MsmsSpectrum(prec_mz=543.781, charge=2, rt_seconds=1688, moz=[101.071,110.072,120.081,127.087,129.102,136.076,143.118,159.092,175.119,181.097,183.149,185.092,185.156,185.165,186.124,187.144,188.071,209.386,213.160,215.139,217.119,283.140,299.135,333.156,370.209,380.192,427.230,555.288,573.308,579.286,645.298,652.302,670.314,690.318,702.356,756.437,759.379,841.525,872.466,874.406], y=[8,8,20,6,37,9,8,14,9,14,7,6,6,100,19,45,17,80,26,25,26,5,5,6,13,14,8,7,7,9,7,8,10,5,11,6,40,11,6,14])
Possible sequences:
1. IVDGPSGKQW: low
Peak labels:
101.07  imm(Q)
159.09  imm(W)
185.17  a2
213.16  b2
299.14  internal GPSG
333.16  y2
370.21  internal PSGK
380.19  y7++
702.36  y6
759.38  y7
874.41  y8

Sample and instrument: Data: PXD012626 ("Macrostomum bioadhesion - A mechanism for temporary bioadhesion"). Species sampled: Macrostomum lignano. The study identifies the proteins behind temporary adhesion in the flatworm Macrostomum lignano. Adhesive footprints from intact and tail-amputated worms, deglycosylated tail tissue, and lectin PNA pull-downs with blocked-lectin controls were analysed by LC-MS/MS after digestion with different proteases. Conditions of this sample: strain: DV1. The proteins had been digested by trypsin. Fragment spectra were generated by HCD and measured on Q Exactive.